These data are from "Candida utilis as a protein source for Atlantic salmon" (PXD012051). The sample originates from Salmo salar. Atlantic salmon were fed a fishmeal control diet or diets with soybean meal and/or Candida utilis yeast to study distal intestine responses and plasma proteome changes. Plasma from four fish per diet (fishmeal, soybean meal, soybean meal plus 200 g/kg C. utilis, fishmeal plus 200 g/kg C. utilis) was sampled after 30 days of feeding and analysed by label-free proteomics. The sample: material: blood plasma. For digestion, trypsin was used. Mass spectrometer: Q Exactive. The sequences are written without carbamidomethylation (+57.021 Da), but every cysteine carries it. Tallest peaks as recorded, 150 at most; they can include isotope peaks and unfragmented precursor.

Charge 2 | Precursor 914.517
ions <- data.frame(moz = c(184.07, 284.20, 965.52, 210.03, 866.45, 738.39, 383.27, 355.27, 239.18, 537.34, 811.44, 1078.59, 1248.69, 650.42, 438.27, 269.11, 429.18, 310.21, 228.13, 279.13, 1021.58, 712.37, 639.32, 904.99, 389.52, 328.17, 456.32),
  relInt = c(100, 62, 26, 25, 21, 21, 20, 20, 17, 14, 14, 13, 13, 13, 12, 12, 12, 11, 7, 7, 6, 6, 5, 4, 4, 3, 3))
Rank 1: LAVVPEMAPLVQVLVYS (prob. 0.90)
Matched intensity: 45%
Bonds covered: 6 of 16
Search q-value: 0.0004
Precursor neutral mass: 1827.019 Da
Peptide ends: one end was not made by the enzyme
Residues whose order the peaks leave open: L1-V3, P5-A8, P9-L10, V11-Q12, V13-V15, Y16-S17
Peak identities: 284.20 b3, 383.27 b4, 355.27 a4, 537.34 int PLVQV, 811.44 b8, 1248.69 b12, 650.42 int PLVQVL, 438.27 int PLVQ, 269.11 y2, 429.18 int PEMA, 310.21 int PLV, 1021.58 b10, 639.32 int PEMAPL